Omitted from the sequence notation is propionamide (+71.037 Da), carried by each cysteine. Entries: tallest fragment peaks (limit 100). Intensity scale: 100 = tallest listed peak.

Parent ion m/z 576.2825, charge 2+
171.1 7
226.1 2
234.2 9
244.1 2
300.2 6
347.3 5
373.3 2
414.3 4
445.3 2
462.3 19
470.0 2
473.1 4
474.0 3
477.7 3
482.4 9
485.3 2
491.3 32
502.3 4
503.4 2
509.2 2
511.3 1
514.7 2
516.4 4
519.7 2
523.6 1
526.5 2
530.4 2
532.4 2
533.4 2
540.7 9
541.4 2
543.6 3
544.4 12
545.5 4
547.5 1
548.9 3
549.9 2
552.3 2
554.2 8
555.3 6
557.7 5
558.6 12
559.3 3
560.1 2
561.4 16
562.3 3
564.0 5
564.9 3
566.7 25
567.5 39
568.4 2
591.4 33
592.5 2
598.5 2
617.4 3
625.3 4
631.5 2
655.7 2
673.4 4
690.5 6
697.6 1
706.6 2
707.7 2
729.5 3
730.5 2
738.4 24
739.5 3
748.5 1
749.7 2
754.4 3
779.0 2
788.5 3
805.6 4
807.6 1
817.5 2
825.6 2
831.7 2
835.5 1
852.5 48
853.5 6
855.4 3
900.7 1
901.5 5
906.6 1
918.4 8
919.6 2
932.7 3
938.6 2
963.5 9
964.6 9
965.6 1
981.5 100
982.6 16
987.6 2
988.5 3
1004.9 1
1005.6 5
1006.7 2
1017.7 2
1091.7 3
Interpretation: AVENFEDLSK
Conf.: secure, 99%
PTMs: none | Chemical formula: C50H78N12O19 | Cleavages seen: 9 of 9 | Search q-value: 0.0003 | Residues the ladder does not order: none
Annotation: y2 234.2 | y3 347.3 | y4 462.3 | y5 591.4 | y6 738.4 | y7 852.5 | y8 981.5 | y8++ 491.3 | y9++ 540.7 | b2 171.1 | b3 300.2 | b4 414.3 | b5 561.4 | b6 690.5 | b8 918.4 | b9 1005.6 | y8-H2O 963.5 | y8-NH3 964.6 | y8-H2O++ 482.4 | b5-NH3 544.4 | b6-NH3 673.4 | b8-NH3 901.5 | b9-NH3 988.5 | prec-H2O++ 567.5 | b5-NH3 M+1 545.5 | b5 M+1 562.3 | y5 M+1 592.5 | y6 M+1 739.5 | y7 M+1 853.5 | b8 M+1 919.6 | y8-NH3 M+1 965.6 | y8 M+1 982.6 | b9 M+1 1006.7

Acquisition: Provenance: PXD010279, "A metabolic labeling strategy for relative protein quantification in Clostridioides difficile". The sample analysed here came from Clostridioides difficile 630. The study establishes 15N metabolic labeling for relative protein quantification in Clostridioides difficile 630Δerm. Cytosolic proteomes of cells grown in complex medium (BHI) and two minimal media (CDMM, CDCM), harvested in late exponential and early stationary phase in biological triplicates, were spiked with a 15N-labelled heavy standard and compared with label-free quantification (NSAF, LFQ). Sample details: strain: 630Δerm; material: cells; extract: cytosolic protein fraction; medium: brain heart infusion (BHI) complex medium; time: late exponential phase; internal standard: 15N-labelled cells grown on 15N-CDCM. Digestion: trypsin. Mass spectrometer: LTQ Orbitrap Velos. Fragmentation method: CID. MS2 resolution: low (0.5 m/z tolerance).